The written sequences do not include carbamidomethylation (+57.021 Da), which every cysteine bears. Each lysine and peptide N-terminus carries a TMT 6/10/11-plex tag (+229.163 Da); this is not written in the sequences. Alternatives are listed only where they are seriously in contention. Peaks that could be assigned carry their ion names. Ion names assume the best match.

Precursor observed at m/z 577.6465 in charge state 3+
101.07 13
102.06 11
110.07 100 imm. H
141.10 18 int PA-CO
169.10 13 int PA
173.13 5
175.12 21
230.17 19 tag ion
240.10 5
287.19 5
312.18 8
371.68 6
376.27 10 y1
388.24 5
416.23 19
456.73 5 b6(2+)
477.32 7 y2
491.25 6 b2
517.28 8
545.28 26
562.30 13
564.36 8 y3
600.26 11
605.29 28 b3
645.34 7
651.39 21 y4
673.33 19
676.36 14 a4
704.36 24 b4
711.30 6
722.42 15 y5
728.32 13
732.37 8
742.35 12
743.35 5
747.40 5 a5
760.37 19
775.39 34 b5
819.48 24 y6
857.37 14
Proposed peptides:
#1 TCNVAHPASSTK | 99%
PTMs: only the fixed ones; Molecular formula: C67[13C]8H125N19[15N]2O23S; Error: -0.6 ppm; Explained intensity: 58%; Bonds covered: 10 of 11; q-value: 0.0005; Precursor neutral mass: 1729.918 Da

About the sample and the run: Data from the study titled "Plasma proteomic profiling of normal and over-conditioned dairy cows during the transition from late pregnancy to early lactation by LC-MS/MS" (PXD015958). Organism(s): Bos taurus. Sample conditions: strain: Holstein; material: blood plasma. Peptides were generated by digestion with trypsin. Instrument of acquisition: Q Exactive Plus.